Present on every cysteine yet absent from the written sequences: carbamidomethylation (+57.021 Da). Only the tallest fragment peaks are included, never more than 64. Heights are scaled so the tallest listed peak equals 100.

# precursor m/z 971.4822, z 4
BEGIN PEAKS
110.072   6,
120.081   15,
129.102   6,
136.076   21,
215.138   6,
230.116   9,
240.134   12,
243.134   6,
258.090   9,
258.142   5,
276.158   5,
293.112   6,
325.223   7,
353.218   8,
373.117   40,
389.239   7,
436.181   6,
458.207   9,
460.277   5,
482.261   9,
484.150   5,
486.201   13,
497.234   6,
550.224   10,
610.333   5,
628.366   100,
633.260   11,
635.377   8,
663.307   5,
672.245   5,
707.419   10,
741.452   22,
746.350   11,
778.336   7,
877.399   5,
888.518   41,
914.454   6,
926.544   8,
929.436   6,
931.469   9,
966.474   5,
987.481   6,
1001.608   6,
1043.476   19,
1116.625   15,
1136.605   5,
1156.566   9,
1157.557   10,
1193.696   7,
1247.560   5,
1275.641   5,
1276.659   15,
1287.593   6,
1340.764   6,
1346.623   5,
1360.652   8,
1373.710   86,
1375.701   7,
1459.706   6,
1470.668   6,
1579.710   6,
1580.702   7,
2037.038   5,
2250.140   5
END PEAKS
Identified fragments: y2 (276.158), y3 (389.239), y4 (460.277), y6 (628.366), y7 (741.452), y8 (888.518), y9 (1001.608), y10 (1116.625), y11 (1276.659), y12 (1373.710), b2 (243.134), b19++ (987.481), y1-H2O (129.102), y2-H2O (258.142), b5-H2O (497.234), b9-NH3 (914.454), a2 (215.138), internal PAA (240.134), internal PC (258.090), internal YE (293.112), internal IPAA (353.218), internal PCD (373.117), internal PAAIE (482.261), internal PCDI (486.201), internal PCDIFI (746.350), Imm-F (120.081), Imm-Y (136.076)
First choice: IENGTIVGFPGAKPYEGENLMYEPCDIFIPAAIEK
Certainty: 90%
Formula: C177H268N40O54S2
Theoretical neutral mass: 3881.8896 Da
Mass error: +2.6 ppm
Share of listed intensity explained: 65%
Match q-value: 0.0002
From protein: glutamate dehydrogenase [NAD(P)(+)] (409253, A0A7M7ILW7)
Protein positions: 348-382
Protein's organism: Apis mellifera
Order not shown by the fragments: I1-E2, N3-N19, L20-E23, P30-A31, E34-K35

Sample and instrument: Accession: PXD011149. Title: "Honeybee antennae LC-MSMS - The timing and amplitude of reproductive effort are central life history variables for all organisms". The sample material stems from Apis mellifera. Digestion enzyme: trypsin. Run on Q Exactive.